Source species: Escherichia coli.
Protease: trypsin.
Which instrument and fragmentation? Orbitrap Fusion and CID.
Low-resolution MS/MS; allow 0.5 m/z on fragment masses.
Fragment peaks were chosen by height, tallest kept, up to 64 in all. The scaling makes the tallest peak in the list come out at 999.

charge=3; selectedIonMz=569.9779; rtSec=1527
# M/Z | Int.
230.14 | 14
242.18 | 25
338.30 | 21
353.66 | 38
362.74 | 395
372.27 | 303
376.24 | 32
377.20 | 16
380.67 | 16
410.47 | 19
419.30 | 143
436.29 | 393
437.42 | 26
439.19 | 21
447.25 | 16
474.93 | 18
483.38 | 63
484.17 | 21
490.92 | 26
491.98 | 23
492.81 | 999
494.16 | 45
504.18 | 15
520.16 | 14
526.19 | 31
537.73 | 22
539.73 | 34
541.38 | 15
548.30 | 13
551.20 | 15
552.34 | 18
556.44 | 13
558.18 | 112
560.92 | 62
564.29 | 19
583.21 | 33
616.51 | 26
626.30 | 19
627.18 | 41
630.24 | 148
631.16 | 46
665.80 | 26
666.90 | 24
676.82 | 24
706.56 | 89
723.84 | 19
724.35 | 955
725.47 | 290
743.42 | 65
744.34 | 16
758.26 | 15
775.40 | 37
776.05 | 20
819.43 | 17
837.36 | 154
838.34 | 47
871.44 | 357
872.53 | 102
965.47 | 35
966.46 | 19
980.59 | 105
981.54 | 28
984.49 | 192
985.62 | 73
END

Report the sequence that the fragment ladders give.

Precursor neutral mass is 1706.912 Da (m/z 569.9779, charge state 3+).

From a start of water plus a proton (19.018), the y ions read from the C-terminal end:
y 439.19: +420.17 = an unread stretch
y 526.19: +87.00 = S
y 627.18: +100.99 = T
y 724.35: +97.17 = P
y 837.36: +113.01 = L/I
y 965.47: +128.11 = Q
What is left from the last y ion to MH+: 742.45 = a mass that would fit K(+229.16) + R, after taking off the terminal +229.16

b ions read from the N-terminal end; the starting point is a proton (1.007):
b2 372.27: +371.26 = a mass that would fit A + A, after taking off the terminal +229.16
b4 630.24: +257.97 = a mass that would fit E + E
b5 743.42: +113.18 = L/I
b6 871.44: +128.02 = Q
b7 984.49: +113.05 = L/I

So far the sequence reads [gap 371.26][gap 257.97]LQLPTS[gap 420.17], with masses in place of the unread parts. Leu and Ile weigh the same, so both are written L.

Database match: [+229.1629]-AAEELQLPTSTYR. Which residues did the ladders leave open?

- [+229.1629]-AA: calculated 371.237, observed 371.26
- EE: calculated 258.085, observed 257.97
- TYR: calculated 420.212, observed 420.17
Whole peptide: calculated 1706.904 Da, measured 1706.912.

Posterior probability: 0.99
What each peak is: 353.66 y6-H2O²⁺ | 362.74 y6²⁺ | 372.27 b2 | 419.30 y7²⁺ | 436.29 b6²⁺ | 439.19 y3 | 492.81 b7²⁺ | 526.19 y4 | 539.73 y9²⁺ | 627.18 y5 | 630.24 b4 | 631.16 b4 13C | 676.82 b11-H2O²⁺ | 724.35 y6 | 725.47 y6 13C | 743.42 b5 | 744.34 b5 13C | 837.36 y7 | 838.34 y7 13C | 871.44 b6 | 872.53 b6 13C | 965.47 y8 | 984.49 b7 | 985.62 b7 13C